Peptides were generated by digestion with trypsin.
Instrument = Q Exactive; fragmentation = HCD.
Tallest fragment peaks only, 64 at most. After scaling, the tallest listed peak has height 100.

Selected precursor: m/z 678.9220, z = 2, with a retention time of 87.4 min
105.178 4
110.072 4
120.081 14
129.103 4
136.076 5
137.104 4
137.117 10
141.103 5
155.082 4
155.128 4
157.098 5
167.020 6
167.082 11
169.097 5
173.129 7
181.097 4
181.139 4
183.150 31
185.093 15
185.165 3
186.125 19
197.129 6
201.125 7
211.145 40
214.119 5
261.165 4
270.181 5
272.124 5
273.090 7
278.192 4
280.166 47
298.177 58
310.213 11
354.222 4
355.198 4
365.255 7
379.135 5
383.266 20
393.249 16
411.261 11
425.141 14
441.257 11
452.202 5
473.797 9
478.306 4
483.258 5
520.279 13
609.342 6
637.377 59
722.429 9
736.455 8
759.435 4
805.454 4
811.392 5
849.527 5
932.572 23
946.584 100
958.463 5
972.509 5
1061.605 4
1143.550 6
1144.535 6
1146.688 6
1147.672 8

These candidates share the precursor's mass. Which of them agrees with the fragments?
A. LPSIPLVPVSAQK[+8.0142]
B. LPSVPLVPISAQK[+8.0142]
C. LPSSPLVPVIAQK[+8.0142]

Candidate A, LPSIPLVPVSAQK[+8.0142].

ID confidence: very strong
Ion assignments:
155.128 → y(1)
354.222 → y(3)
441.257 → y(4)
637.377 → y(6)
736.455 → y(7)
849.527 → y(8)
946.584 → y(9)
473.797 → y(9) 2+
1146.688 → y(11)
211.145 → b(2)
298.177 → b(3)
411.261 → b(4)
137.117 → y(1)-H2O
280.166 → b(3)-H2O
393.249 → b(4)-H2O
183.150 → a(2)
270.181 → a(3)
383.266 → a(4)
157.098 → PS-CO internal
167.082 → PS-H2O internal
173.129 → SI-CO internal
185.093 → PS internal
197.129 → VP internal
201.125 → SI internal
310.213 → PLV internal
355.198 → PVSA internal
483.258 → PVSAQ internal